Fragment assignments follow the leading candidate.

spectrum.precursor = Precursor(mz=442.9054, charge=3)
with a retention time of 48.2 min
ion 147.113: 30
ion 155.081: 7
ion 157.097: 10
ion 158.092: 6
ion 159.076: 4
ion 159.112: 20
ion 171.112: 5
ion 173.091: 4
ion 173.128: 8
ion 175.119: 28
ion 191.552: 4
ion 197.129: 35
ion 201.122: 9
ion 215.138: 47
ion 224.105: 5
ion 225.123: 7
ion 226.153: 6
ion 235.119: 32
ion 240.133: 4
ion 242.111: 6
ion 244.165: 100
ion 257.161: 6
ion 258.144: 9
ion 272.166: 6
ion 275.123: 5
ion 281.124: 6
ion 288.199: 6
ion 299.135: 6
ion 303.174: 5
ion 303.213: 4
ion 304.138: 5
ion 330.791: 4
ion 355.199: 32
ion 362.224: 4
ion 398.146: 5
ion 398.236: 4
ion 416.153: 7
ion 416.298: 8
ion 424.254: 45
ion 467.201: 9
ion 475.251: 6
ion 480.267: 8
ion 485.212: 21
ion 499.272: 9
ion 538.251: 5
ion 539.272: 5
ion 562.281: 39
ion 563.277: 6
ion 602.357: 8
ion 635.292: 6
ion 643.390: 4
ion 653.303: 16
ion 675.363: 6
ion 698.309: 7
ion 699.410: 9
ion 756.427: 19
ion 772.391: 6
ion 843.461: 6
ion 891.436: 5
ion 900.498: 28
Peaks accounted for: 147.11 is y1, 215.14 is a2, 225.12 is b2-H2O, 242.11 is int(SPG), 299.14 is int(PGSG), 303.21 is y2, 416.30 is y3, 499.27 is y10^2, 602.36 is y5, 699.41 is y6, 756.43 is y7, 843.46 is y8, 900.50 is y9
Sequence: EISPGSGPGEIRK (0.99)
PTMs: none; Formula: C56H95N17O20; Precursor error: +0.3 ppm; Explained intensity: 24%; Bond coverage: 9 of 12; Protein: Band 4.1-like protein 2 (EPB41L2, O43491); Protein positions: 713-725; Species: Homo sapiens; Precursor neutral mass: 1325.694 Da

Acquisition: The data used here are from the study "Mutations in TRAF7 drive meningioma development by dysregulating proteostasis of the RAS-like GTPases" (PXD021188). Sample from Homo sapiens. Experimental condition: material: primary meningeal cells; extract: tryptic digest, total proteome. Protein cleavage by trypsin. Instrument = Q Exactive HF.